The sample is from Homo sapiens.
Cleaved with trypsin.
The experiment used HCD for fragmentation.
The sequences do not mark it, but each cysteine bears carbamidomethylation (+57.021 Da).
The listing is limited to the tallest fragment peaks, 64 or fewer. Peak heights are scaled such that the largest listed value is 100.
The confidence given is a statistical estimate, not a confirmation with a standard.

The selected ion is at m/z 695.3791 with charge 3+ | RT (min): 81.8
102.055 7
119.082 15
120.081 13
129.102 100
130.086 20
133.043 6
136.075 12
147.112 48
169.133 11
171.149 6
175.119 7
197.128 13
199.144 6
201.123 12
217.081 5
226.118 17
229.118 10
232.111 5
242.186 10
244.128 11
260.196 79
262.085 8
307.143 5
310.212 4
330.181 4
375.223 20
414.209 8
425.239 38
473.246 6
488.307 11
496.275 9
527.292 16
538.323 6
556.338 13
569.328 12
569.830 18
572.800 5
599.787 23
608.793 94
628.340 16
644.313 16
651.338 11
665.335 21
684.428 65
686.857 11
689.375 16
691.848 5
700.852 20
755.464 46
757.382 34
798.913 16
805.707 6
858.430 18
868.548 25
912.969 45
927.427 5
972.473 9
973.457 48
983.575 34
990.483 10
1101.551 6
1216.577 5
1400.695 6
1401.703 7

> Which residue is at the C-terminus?
It is lysine (K).

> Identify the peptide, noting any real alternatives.
REQLTETDKDIAPVLDLK
Probability correct: 0.99

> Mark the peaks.
147.112 -> y1, 260.196 -> y2, 375.223 -> y3, 488.307 -> y4, 684.428 -> y6, 755.464 -> y7, 868.548 -> y8, 983.575 -> y9, 556.338 -> y10^2+, 414.209 -> b3, 527.292 -> b4, 628.340 -> b5, 757.382 -> b6, 858.430 -> b7, 973.457 -> b8, 1101.551 -> b9, 1216.577 -> b10, 608.793 -> b10^2+, 665.335 -> b11^2+, 1400.695 -> b12, 700.852 -> b12^2+, 798.913 -> b14^2+, 912.969 -> b16^2+, 129.102 -> y1-H2O, 130.086 -> y1-NH3, 242.186 -> y2-H2O, 599.787 -> b10-H2O^2+, 691.848 -> b12-H2O^2+, 689.375 -> precursor-H2O^3+, 169.133 -> internal PV-CO, 197.128 -> internal PV, 201.123 -> internal DI-CO, 217.081 -> internal TD, 229.118 -> internal DI, 244.128 -> internal DK, 310.212 -> internal PVL, 425.239 -> internal PVLD, 538.323 -> internal PVLDL, 102.055 -> immonium E, 1401.703 -> b12 M+1

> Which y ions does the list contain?
y1, y2, y3, y4, y6, y7, y8, y9 and y10.

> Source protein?
LINE-1 type transposase domain-containing protein 1 (L1TD1, Q5T7N2), residues 27 to 44.

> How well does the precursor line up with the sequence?
The expected m/z is 695.3793, making the error -0.3 ppm.